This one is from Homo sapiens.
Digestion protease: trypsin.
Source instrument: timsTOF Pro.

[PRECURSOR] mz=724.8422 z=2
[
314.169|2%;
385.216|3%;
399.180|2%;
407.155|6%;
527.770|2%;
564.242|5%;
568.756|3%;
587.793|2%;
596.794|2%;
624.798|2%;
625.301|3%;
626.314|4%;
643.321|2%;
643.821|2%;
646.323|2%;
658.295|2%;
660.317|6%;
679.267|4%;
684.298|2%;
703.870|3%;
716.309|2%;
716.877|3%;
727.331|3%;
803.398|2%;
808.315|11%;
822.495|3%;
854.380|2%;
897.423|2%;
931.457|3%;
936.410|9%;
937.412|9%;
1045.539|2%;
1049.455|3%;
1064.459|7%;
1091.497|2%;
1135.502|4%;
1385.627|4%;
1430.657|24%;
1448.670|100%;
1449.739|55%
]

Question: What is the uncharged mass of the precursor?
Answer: Neutral mass: 1447.670 Da; formula: (m/z − 1.00728) × 2.

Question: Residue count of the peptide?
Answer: Residue count: 12.

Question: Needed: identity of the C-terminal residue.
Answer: R (arginine).

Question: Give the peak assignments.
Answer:
564.24 y4
679.27 y5 +D
808.32 y6 +E
936.41 y7 +K
1064.46 y8 +Q
1135.50 y9 +A
624.80 y10^2+ +L
660.32 y11^2+ +A
314.17 b3 +EAL
1448.67 precursor
937.41 y7 isotope

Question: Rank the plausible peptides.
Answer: EALAQKEDMEER (confidence 99%)

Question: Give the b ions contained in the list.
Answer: b3.

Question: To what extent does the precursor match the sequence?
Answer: Calculation gives m/z 724.8379, hence an error of +5.9 ppm.

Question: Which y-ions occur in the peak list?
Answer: y4, y5, y6, y7, y8, y9, y10 and y11.

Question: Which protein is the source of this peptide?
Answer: Liprin-alpha-4 (PPFIA4, O75335), residues 286 to 297.